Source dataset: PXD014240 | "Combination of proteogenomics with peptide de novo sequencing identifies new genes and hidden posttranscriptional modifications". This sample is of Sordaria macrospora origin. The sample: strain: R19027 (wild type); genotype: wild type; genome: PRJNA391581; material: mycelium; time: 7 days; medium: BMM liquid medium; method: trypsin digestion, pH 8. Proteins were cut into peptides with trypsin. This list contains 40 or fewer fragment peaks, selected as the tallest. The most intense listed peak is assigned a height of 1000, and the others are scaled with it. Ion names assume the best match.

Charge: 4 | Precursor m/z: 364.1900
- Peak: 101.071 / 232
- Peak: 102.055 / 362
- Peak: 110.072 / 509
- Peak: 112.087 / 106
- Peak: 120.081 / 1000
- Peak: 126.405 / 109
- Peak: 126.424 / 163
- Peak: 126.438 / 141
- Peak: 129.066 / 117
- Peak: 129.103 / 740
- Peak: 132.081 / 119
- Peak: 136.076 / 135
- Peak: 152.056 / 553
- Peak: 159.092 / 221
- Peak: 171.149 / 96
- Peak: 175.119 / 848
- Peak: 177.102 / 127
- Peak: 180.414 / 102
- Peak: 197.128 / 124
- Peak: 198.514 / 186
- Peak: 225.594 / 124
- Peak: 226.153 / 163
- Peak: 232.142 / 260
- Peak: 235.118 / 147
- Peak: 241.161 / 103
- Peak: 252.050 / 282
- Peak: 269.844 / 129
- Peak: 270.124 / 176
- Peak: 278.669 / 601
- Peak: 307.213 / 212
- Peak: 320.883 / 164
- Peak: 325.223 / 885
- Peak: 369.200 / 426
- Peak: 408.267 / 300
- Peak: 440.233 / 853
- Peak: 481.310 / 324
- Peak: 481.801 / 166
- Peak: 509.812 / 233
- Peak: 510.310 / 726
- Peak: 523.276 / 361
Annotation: b3 at 325.223, y4 at 440.233, y1 at 175.119, immonium H at 110.072, y3 at 369.200, immonium E at 102.055, y5-CH4SO at 523.276, b5 at 481.310, y2 at 232.142, immonium W at 159.092, b3-H2O at 307.213, b2 at 226.153, immonium R-NH3 at 112.087, b5^2 at 241.161
Proposed sequence: KPVVGAEWM[+15.9949]AHGR
Reliability: 0.99
Competing matches: nothing close
Modifications: oxidation on M9
Molecular formula: C64H100N20O17S
Calculated mass: 1452.7296 Da
Mass error: +0.9 ppm
Matched intensity: 45%
Backbone bonds with an ion: 7 of 12
Organism: Sordaria macrospora
Observed mass: 1452.731 Da